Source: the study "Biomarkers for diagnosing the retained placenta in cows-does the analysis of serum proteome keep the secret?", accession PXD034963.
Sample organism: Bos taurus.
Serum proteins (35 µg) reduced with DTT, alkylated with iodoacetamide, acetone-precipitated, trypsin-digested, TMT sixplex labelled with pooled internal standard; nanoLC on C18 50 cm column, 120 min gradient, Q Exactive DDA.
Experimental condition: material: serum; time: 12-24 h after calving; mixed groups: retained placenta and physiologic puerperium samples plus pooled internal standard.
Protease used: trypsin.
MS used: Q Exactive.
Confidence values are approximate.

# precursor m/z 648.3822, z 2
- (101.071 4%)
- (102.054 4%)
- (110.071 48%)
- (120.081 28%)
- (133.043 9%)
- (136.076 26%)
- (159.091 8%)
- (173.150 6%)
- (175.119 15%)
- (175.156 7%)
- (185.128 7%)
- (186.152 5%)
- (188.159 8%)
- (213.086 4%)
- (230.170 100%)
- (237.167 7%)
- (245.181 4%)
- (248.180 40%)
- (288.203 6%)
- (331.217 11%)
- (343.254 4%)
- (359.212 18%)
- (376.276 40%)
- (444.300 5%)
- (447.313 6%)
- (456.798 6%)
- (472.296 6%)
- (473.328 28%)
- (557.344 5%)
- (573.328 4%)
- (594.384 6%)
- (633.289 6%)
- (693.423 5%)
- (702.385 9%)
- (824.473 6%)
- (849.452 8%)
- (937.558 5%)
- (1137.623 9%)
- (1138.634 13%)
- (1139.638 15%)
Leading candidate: [TMT6plex]-ELTEFAK[TMT6plex], 99%
Mods: a TMT 6/10/11-plex tag on the N-terminus and a TMT 6/10/11-plex tag on K7
Calculated monoisotopic mass: 1294.7538 Da
Error: -3.1 ppm
Bond coverage: 5 of 6
Peak assignments: tag ion = 230.170; y1 = 376.276; imm F = 120.081; b1 = 359.212; a1 = 331.217; b4 = 702.385; b5 = 849.452; y5 = 824.473; b2 = 472.296; y3 = 594.384; y2 = 447.313; y6 = 937.558; a2 = 444.300; imm E = 102.054